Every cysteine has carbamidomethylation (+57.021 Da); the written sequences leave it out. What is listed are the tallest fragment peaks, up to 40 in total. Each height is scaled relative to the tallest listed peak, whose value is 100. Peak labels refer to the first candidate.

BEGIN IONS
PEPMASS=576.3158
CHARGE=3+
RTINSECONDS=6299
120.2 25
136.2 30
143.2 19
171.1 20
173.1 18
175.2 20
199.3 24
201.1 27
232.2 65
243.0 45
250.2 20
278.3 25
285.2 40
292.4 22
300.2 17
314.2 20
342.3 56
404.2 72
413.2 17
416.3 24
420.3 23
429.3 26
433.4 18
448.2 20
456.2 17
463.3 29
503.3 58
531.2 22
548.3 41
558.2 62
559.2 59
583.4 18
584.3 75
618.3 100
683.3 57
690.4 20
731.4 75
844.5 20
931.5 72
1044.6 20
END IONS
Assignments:
m/z 175.2: y1
m/z 243.0: b2
m/z 314.2: a3
m/z 342.3: b3 or b6^2
m/z 416.3: y4
m/z 433.4: b8-18^2
m/z 456.2: b4
m/z 503.3: y5
m/z 584.3: b5
m/z 618.3: y6
m/z 683.3: b6
m/z 731.4: y7
m/z 844.5: y8
m/z 931.5: y9
m/z 1044.6: y10
Putative peptide: (ac)-EAVNQVISLLDSGALR (fairly confident)
Molecular formula: C74H127N21O26 | Monoisotopic mass: 1725.9261 Da | Precursor error: -0.3 ppm | Stretches of unproven order: E1-A2, V3-N4, G13-L15

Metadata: Proteins were cut into peptides with trypsin. Measurements were performed with Orbitrap Fusion Lumos as the instrument. Fragment m/z values are accurate only to about 0.5.